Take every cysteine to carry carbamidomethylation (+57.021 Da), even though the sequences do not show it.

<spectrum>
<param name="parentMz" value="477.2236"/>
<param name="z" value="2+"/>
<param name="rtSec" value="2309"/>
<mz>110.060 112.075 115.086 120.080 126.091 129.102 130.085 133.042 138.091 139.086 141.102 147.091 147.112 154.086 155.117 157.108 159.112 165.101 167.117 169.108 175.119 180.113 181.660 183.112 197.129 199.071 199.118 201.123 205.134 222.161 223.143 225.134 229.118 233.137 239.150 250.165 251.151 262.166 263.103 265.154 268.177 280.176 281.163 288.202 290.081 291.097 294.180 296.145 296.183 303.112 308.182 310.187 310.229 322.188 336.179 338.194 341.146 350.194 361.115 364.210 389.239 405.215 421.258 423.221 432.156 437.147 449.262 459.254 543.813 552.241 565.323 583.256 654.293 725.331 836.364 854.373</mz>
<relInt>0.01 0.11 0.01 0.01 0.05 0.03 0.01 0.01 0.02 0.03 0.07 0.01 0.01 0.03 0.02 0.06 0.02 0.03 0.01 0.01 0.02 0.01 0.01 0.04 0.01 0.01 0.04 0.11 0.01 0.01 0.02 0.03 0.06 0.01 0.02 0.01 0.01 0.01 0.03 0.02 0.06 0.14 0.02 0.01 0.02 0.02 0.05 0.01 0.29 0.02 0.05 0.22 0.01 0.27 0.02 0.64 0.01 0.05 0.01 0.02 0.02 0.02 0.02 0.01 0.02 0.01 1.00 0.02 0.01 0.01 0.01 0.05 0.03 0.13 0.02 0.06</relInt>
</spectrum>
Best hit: VEAACEFK
Confidence in the match: 0.90
Mass error: +0.2 ppm | Intensity explained: 14% | Bond coverage: 7 of 7 | Protein: Adenylosuccinate synthetase (purA, P9WHN3) | Location: 161-168 | Precursor neutral mass: 952.433 Da
Assignments: {"120.080": "F immonium", "129.102": "y1-18", "130.085": "y1-17", "133.042": "C(cam) immonium", "147.112": "y1", "201.123": "a2", "229.118": "b2", "294.180": "y2", "405.215": "y3-18", "423.221": "y3", "583.256": "y4", "654.293": "y5", "725.331": "y6", "836.364": "y7-18", "854.373": "y7"}

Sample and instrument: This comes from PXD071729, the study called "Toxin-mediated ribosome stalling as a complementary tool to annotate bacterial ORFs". The origin of the sample is Mycobacterium tuberculosis H37Rv. Digestion was done with trypsin. Measured on Orbitrap Eclipse.